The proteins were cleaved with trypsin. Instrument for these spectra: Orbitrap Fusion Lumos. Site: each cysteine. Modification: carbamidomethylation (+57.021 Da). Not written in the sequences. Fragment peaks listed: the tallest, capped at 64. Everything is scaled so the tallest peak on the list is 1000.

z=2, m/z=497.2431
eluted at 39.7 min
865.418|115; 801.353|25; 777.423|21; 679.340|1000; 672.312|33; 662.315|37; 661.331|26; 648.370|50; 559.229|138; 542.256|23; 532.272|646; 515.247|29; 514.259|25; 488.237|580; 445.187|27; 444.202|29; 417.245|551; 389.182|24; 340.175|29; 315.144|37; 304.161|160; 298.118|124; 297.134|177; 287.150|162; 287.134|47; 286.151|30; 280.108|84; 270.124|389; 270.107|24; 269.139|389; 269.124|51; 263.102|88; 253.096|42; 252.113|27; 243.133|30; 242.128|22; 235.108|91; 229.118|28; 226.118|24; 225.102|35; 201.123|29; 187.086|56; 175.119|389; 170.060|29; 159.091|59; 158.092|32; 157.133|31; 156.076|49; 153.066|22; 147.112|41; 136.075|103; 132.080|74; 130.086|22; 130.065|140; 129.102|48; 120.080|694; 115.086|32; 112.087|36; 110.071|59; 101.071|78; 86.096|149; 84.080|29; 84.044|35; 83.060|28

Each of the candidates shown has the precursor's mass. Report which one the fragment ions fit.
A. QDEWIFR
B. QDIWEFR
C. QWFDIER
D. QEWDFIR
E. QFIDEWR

It is C, QWFDIER. Totals of matched b and y ions: 3 for A, 3 for B, 8 for C, 2 for D and 2 for E.

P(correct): 99%
Fragment annotation: y(5) = 679.340; Imm-F = 120.080; y(4) = 532.272; prec-H2O²⁺ = 488.237; y(3) = 417.245; y(1) = 175.119; b(2)-H2O = 297.134; a(2) = 287.150; y(2) = 304.161; Imm-L/I = 86.096; b(4)-H2O = 559.229; b(2)-NH3 = 298.118; y(6) = 865.418; internal-FD-CO = 235.108; internal-FD = 263.102; a(1) = 101.071; Imm-W = 159.091; y(2)-NH3 = 287.134; b(2) = 315.144; y(5)-NH3 = 662.315; Imm-R-NH3 = 112.087; Imm-E-H2O = 84.044; b(5)-H2O = 672.312; y(1)-NH3 = 158.092; internal-IE = 243.133; y(2)-H2O = 286.151; b(3)-H2O = 444.202; y(5)²⁺ = 340.175; internal-DI-CO = 201.123; y(4)-NH3 = 515.247; internal-DI = 229.118; b(3)-NH3 = 445.187; y(5)-H2O = 661.331; y(4)-H2O = 514.259; b(6)-H2O = 801.353